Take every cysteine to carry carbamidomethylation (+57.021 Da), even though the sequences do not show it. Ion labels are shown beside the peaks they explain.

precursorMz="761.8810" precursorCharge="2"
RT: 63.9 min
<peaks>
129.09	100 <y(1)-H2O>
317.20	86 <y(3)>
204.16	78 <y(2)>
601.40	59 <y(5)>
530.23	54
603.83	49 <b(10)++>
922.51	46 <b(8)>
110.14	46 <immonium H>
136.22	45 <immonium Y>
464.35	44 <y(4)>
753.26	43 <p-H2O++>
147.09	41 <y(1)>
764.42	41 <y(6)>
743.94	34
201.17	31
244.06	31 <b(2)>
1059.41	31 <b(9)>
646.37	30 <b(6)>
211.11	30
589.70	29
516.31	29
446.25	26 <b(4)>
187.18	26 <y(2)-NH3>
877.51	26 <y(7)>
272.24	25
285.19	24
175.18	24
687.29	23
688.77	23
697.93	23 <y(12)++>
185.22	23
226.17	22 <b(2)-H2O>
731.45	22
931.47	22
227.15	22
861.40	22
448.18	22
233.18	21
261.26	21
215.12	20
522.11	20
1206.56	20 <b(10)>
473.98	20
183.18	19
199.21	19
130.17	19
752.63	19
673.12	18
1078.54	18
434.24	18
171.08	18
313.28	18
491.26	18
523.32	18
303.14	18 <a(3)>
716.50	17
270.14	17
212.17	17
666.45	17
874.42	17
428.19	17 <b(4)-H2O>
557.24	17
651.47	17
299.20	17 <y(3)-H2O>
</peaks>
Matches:
  KDSDAELYHFIGK | firm
Modifications: none | Chemical formula: C69H103N17O22 | Monoisotopic mass: 1521.7464 Da | Mass error: +0.7 ppm | Bonds covered: 10 of 12 | Measured neutral mass: 1521.747 Da | Stretches of unproven order: S3-D4, A5-E6

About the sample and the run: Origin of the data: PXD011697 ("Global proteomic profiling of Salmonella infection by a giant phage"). In terms of species, the sample is from Salmonella phage SPN3US. Conditions of this sample: material: cells; medium: M9CA medium with glucose. Proteins were subjected to digestion with trypsin. Data acquired on Orbitrap Fusion Lumos. MS2 resolution: low (0.5 m/z tolerance).